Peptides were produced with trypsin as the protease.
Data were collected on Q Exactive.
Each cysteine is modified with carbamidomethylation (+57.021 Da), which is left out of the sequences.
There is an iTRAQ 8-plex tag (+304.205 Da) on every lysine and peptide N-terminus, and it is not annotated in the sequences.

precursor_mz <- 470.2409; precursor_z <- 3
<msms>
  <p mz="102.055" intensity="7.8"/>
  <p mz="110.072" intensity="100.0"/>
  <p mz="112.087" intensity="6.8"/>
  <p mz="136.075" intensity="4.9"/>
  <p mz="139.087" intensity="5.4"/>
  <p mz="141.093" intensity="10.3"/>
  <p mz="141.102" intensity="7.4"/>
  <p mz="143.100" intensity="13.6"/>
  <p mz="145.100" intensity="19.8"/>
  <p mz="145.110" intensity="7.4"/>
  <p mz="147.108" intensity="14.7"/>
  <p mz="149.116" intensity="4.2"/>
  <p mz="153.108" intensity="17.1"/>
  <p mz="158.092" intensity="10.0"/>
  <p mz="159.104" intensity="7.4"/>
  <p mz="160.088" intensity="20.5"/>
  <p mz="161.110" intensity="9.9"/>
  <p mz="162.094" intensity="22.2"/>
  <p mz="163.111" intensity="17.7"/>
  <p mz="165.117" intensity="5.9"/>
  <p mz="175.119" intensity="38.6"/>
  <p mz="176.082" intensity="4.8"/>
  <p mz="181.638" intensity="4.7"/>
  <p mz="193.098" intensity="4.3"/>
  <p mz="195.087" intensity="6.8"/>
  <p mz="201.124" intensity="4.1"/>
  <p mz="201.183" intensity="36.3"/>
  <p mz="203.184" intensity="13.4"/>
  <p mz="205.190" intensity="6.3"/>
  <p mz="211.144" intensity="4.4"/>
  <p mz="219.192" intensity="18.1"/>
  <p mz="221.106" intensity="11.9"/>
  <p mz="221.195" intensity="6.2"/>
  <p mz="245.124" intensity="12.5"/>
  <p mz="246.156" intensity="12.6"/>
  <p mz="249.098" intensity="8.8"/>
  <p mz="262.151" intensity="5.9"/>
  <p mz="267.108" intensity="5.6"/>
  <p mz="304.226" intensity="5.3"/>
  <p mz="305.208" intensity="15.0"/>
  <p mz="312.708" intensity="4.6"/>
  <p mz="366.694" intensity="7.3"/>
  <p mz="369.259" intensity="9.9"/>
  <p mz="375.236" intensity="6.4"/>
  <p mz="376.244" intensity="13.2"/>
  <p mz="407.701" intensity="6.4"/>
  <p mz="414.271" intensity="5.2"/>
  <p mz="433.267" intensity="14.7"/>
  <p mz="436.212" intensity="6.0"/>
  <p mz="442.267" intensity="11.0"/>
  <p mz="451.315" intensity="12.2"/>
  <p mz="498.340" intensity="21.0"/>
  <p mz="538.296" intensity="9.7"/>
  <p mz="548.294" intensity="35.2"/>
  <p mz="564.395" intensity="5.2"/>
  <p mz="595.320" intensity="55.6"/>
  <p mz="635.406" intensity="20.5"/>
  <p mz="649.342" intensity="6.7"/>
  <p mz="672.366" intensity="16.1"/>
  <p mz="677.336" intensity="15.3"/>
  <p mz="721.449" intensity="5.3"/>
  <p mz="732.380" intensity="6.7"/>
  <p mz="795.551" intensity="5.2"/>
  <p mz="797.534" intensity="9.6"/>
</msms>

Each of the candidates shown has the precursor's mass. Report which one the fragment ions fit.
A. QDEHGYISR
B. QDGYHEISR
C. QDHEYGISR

Answer: A

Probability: 99%
Peak labels: 102.055: E immonium, 110.072: H immonium, 112.087: R-NH3 immonium, 136.075: Y immonium, 158.092: y1-NH3, 175.119: y1, 195.087: internal-HG, 201.124: internal-IS, 245.124: y2-NH3, 249.098: internal-EH-H2O, 262.151: y2, 267.108: internal-EH, 366.694: y6^2, 375.236: y3, 407.701: b4^2, 433.267: b1, 436.212: b5^2, 538.296: y4, 548.294: b2, 595.320: y5, 649.342: a3, 677.336: b3, 732.380: y6